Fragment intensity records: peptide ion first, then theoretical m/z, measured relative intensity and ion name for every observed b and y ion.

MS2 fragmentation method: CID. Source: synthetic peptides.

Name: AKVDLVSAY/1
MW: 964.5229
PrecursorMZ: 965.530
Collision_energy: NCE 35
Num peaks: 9
414.235 80 b4
439.219 10 y4
527.319 140 b5
552.303 10 y5
626.387 679 b6
667.330 40 y6
713.419 290 b7
766.398 280 y7
784.456 999 b8

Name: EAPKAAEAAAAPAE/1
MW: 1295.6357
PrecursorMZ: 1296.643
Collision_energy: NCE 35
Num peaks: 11
497.272 30 b5
568.309 90 b6
697.352 10 b7
768.389 20 b8
839.426 70 b9
910.463 170 b10
981.500 999 b11
1078.553 30 b12
1096.563 70 y12
1149.590 80 b13
1167.600 30 y13

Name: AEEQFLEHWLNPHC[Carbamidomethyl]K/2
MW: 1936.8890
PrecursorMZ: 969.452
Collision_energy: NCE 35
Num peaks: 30
307.143 150 y2
330.130 20 b3
444.202 210 y3
458.188 40 b4
541.255 719 y4
546.264 10 y8++
605.257 80 b5
655.298 220 y5
667.327 20 y10++
699.328 10 b11++
718.341 70 b6
740.861 90 y11++
768.382 280 y6
804.891 200 y12++
816.384 150 b13++
847.383 80 b7
869.412 390 y13++
896.399 390 b14++
933.933 30 y14++
954.461 390 y7
984.442 190 b8
1091.520 470 y8
1170.521 320 b9
1220.563 250 y9
1283.605 559 b10
1333.647 180 y10
1397.648 999 b11
1480.715 80 y11
1494.701 40 b12
1631.760 140 b13

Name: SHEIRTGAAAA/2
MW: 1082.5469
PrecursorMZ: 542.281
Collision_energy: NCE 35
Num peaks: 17
225.098 240 b2
354.141 140 b3
391.201 20 b7++
426.720 130 b8++
461.235 30 y6
462.238 649 b9++
467.225 50 b4
497.757 999 b10++
498.765 529 y10++
617.337 90 y7
623.326 50 b5
724.374 20 b6
730.421 230 y8
781.395 20 b7
852.432 60 b8
859.463 519 y9
923.469 80 b9

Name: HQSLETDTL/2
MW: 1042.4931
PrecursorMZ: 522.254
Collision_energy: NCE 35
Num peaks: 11
233.150 90 y2
348.177 40 y3
406.183 20 b7++
449.224 120 y4
456.707 999 b8++
466.241 100 b4
578.267 40 y5
595.283 260 b5
696.331 100 b6
811.358 190 b7
912.406 270 b8

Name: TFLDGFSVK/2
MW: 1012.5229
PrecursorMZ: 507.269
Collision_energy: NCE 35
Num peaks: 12
249.123 350 b2
333.213 20 y3
362.207 70 b3
383.211 10 y7++
456.745 30 y8++
477.234 40 b4
480.282 10 y4
537.303 70 y5
652.330 230 y6
681.324 10 b6
765.414 999 y7
912.483 10 y8

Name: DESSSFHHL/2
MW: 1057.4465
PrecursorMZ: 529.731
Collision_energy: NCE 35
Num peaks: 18
245.077 549 b2
269.161 140 y2
320.664 40 y5++
332.109 140 b3
364.180 40 y6++
406.220 200 y3
407.696 999 y7++
419.141 20 b4
464.183 210 b8++
472.217 380 y8++
506.173 70 b5
553.288 210 y4
640.320 400 y5
653.241 10 b6
727.352 480 y6
790.300 70 b7
814.384 939 y7
927.359 60 b8

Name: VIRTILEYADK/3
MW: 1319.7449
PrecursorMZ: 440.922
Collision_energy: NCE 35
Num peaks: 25
147.113 30 y1
185.134 170 b3++
213.160 110 b2
235.658 30 b4++
248.624 130 y4++
262.140 140 y2
292.200 220 b5++
313.145 60 y5++
333.177 290 y3
348.742 410 b6++
369.261 420 b3
413.263 509 b7++
426.229 50 y7++
470.309 60 b4
494.795 110 b8++
496.240 999 y4
530.313 30 b9++
554.803 609 y9++
583.393 709 b5
587.827 40 b10++
611.346 400 y10++
625.283 949 y5
696.477 260 b6
738.367 420 y6
825.519 120 b7

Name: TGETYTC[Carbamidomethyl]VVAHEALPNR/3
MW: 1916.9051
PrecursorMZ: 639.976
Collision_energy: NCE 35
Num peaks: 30
288.119 90 b3
289.162 10 y2
386.215 140 y3
389.167 80 b4
418.722 50 y7++
454.241 100 y8++
499.299 60 y4
503.775 100 y9++
552.230 80 b5
553.309 70 y10++
570.336 20 y5
610.274 330 b11++
633.325 270 y11++
653.278 10 b6
674.796 20 b12++
683.848 729 y12++
699.378 40 y6
710.314 70 b13++
765.380 699 y13++
766.856 70 b14++
815.904 999 y14++
836.437 40 y7
872.404 70 b16++
880.425 270 y15++
907.474 40 y8
908.936 150 y16++
912.377 10 b8
1006.543 20 y9
1011.445 10 b9
1082.482 20 b10

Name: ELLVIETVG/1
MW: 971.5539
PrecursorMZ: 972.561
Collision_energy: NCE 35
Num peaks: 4
568.370 26 b5
697.413 53 b6
798.461 158 b7
897.529 999 b8

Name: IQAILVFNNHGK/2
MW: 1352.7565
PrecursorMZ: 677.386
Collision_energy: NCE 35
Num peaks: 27
204.134 30 y2
242.150 220 b2
313.187 430 b3
341.193 70 y3
358.677 10 y6++
408.212 20 y7++
426.271 280 b4
455.236 60 y4
464.754 50 y8++
521.296 60 y9++
539.355 130 b5
556.814 410 y10++
569.279 250 y5
575.822 130 b10++
604.333 90 b11++
620.844 250 y11++
638.424 200 b6
716.347 789 y6
785.492 70 b7
815.416 769 y7
899.535 30 b8
928.500 999 y8
1013.578 30 b9
1041.584 300 y9
1112.621 609 y10
1150.637 90 b10
1207.658 250 b11